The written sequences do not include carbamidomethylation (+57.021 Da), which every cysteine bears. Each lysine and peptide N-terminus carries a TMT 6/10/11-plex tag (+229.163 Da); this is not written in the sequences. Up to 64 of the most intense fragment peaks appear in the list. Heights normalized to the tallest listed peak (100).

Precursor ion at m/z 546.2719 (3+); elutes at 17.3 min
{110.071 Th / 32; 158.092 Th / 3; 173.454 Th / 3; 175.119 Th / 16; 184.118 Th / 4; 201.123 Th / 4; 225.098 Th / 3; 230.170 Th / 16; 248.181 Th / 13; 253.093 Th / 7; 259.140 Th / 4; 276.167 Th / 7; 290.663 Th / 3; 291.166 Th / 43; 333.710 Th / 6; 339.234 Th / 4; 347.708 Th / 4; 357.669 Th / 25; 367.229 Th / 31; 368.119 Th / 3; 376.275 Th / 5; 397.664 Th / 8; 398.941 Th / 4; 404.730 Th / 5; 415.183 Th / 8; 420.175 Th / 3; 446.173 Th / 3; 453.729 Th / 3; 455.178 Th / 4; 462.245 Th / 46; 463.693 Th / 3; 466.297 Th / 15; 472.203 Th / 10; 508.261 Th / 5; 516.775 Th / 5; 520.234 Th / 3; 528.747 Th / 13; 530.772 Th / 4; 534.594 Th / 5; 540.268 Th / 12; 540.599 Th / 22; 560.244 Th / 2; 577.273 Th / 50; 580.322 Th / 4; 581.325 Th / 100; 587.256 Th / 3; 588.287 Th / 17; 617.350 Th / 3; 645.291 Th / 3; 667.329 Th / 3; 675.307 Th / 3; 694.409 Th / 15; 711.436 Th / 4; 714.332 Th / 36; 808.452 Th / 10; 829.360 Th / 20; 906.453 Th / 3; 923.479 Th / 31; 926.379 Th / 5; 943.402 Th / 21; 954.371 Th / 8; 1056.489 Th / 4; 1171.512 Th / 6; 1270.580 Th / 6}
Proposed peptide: HVDINDHDWTR 0.99
Mods: only the fixed ones
Intensity explained: 87%
Backbone bonds with an ion: 10 of 10
Protein match: Semenogelin-2 (SEMG2, Q02383)
Position in protein: 70-80
Measured neutral mass: 1635.794 Da
Residues the ladder does not order: none
Assigned peaks:
{110.071 Th / 32 "Imm-H"; 158.092 Th / 3 "y1-NH3"; 173.454 Th / 3 "none"; 175.119 Th / 16 "y1"; 184.118 Th / 4 "b1²⁺"; 201.123 Th / 4 "none"; 225.098 Th / 3 "int(DH-CO)"; 230.170 Th / 16 "cleaved tag"; 248.181 Th / 13 "none"; 253.093 Th / 7 "int(DH)"; 259.140 Th / 4 "y2-NH3"; 276.167 Th / 7 "y2"; 290.663 Th / 3 "none"; 291.166 Th / 43 "b3²⁺"; 333.710 Th / 6 "none"; 339.234 Th / 4 "a1"; 347.708 Th / 4 "b4²⁺"; 357.669 Th / 25 "y5²⁺"; 367.229 Th / 31 "b1"; 368.119 Th / 3 "int(DHD)"; 376.275 Th / 5 "none"; 397.664 Th / 8 "none"; 398.941 Th / 4 "none"; 404.730 Th / 5 "b5²⁺"; 415.183 Th / 8 "y6²⁺"; 420.175 Th / 3 "none"; 446.173 Th / 3 "none"; 453.729 Th / 3 "b6-NH3²⁺"; 455.178 Th / 4 "none"; 462.245 Th / 46 "y3"; 463.693 Th / 3 "y7-NH3²⁺"; 466.297 Th / 15 "b2"; 472.203 Th / 10 "y7²⁺"; 508.261 Th / 5 "none"; 516.775 Th / 5 "none"; 520.234 Th / 3 "y8-NH3²⁺"; 528.747 Th / 13 "y8²⁺"; 530.772 Th / 4 "b7²⁺"; 534.594 Th / 5 "none"; 540.268 Th / 12 "prec-H2O³⁺"; 540.599 Th / 22 "prec-NH3³⁺"; 560.244 Th / 2 "y4-NH3"; 577.273 Th / 50 "y4"; 580.322 Th / 4 "none"; 581.325 Th / 100 "b3"; 587.256 Th / 3 "none"; 588.287 Th / 17 "b8²⁺"; 617.350 Th / 3 "none"; 645.291 Th / 3 "none"; 667.329 Th / 3 "none"; 675.307 Th / 3 "none"; 694.409 Th / 15 "b4"; 711.436 Th / 4 "none"; 714.332 Th / 36 "y5"; 808.452 Th / 10 "b5"; 829.360 Th / 20 "y6"; 906.453 Th / 3 "b6-NH3"; 923.479 Th / 31 "b6"; 926.379 Th / 5 "y7-NH3"; 943.402 Th / 21 "y7"; 954.371 Th / 8 "none"; 1056.489 Th / 4 "y8"; 1171.512 Th / 6 "y9"; 1270.580 Th / 6 "y10"}

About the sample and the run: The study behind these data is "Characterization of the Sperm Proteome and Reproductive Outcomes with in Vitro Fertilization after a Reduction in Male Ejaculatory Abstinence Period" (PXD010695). The specimen is from Homo sapiens. Cleavage enzyme: trypsin. Which instrument and fragmentation? Orbitrap Fusion and HCD.